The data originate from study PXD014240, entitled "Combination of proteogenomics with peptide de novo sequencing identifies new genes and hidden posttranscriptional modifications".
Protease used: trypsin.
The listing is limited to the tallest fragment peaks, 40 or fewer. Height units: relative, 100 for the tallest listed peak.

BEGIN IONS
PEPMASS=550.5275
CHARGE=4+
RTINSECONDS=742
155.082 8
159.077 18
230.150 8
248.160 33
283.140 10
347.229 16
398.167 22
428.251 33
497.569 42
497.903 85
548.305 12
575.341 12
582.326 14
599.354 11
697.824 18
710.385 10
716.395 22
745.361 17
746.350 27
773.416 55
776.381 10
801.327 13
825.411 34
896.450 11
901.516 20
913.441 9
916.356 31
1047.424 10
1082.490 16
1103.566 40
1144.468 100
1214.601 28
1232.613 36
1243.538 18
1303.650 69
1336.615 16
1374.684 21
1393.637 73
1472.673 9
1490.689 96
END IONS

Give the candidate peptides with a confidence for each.
KLGEPGQDAAESDKGPASGGVTK
How sure: secure
Runners-up: nothing close

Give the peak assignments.
155.082 internal PG, 230.150 y2-H2O, 248.160 y2, 283.140 internal PGQ, 347.229 y3, 398.167 internal PGQD, 428.251 b4, 548.305 y6, 582.326 b6, 710.385 b7, 716.395 y8, 745.361 y16++, 773.416 y9, 825.411 b8, 896.450 b9, 901.516 y10, 1103.566 y12, 1214.601 y13-H2O, 1232.613 y13, 1303.650 y14, 1374.684 y15
Probable second peptide in the scan: GTPGSC[Carbamidomethyl]RQDDIDVTK (3+, m/z 550.26): 159.077 b2, 575.341 y5, 1336.615 y11, 1393.637 y12, 1490.689 y13